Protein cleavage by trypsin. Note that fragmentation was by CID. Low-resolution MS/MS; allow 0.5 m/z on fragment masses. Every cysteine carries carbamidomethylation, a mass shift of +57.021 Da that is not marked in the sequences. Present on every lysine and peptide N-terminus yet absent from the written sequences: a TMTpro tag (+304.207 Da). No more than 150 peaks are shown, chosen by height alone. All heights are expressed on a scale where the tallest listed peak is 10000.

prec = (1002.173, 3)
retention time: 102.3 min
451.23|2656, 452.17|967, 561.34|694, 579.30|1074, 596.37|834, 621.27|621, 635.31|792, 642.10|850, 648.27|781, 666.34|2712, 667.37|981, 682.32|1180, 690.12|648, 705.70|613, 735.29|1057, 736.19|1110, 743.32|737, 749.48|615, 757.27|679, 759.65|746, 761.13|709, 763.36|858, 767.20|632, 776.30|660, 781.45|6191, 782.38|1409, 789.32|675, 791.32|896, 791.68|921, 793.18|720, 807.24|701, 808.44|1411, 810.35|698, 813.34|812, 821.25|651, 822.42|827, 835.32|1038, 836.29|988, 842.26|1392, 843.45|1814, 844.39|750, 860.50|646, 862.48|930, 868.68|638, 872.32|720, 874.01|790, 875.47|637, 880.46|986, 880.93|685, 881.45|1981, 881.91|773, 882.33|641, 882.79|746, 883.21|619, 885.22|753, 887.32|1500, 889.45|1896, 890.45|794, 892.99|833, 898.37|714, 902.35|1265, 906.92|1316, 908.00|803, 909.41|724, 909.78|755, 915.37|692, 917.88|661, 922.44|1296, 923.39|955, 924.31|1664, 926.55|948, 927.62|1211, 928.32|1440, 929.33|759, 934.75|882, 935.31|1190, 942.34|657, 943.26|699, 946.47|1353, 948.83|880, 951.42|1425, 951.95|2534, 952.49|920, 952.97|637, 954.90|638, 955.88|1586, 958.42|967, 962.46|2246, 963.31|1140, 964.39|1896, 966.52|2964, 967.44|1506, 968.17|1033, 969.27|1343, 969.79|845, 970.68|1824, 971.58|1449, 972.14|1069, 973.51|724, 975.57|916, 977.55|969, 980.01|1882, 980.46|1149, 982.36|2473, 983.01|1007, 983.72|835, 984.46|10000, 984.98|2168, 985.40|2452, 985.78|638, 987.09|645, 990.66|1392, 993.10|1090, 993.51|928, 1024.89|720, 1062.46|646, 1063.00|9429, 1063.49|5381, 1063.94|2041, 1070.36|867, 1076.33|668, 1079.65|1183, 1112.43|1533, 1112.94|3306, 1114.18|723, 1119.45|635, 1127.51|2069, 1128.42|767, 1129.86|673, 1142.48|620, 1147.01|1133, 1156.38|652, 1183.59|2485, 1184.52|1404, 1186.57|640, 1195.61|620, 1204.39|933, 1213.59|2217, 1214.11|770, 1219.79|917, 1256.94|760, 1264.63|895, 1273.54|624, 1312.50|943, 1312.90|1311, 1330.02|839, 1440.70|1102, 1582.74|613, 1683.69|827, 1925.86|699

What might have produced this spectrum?
1. M(ox)QEVDFLEQNEELQAVDSQK (confidence 99%)

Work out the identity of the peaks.
b15++ = 1063.00 | y4+ = 781.45 | b16++ = 1112.94 | y3+ = 666.34 | y1+ = 451.23 | b7+ = 1183.59 | b18++ or y18++ = 1213.59 | y6+ = 951.42 | b4+ = 808.44 | y4+ 13C = 782.38 | b7+ 13C = 1184.52 | b12++ = 906.92 | y7+ = 1079.65 | b9+ = 1440.70 | y2+ = 579.30 | y14++ = 968.17 | y5+ = 880.46 | y3+ 13C = 667.37 | b8+ = 1312.50 | y5-H2O+ = 862.48 | b4-NH3+ = 791.32 | b6+ = 1070.36 | y4-H2O+ = 763.36 | b11+ = 1683.69 | b13+ = 1925.86 | y2-H2O+ = 561.34